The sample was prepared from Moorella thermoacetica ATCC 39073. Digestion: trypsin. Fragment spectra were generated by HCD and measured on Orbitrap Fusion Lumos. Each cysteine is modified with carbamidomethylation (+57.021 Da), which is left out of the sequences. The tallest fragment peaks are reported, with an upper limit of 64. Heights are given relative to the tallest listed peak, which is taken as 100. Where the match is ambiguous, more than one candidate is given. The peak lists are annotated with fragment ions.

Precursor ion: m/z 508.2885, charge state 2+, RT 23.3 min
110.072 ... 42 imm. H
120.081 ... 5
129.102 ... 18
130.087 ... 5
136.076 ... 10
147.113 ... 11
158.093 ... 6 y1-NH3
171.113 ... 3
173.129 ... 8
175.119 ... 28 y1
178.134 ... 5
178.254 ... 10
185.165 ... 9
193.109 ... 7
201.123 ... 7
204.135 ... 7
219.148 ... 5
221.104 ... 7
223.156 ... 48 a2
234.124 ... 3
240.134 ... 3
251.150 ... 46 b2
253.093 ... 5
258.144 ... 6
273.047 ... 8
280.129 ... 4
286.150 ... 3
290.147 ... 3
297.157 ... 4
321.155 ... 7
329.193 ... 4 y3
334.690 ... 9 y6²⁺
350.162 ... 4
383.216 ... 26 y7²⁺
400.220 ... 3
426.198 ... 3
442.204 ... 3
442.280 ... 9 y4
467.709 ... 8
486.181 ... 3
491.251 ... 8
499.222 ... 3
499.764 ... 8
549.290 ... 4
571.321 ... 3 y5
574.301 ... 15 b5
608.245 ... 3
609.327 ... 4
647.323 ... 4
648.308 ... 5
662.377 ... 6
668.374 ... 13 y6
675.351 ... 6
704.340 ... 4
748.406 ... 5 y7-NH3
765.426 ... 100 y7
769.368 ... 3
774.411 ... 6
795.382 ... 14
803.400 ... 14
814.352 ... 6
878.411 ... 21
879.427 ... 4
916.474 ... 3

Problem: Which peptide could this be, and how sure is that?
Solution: HLPPELPGR - 0.99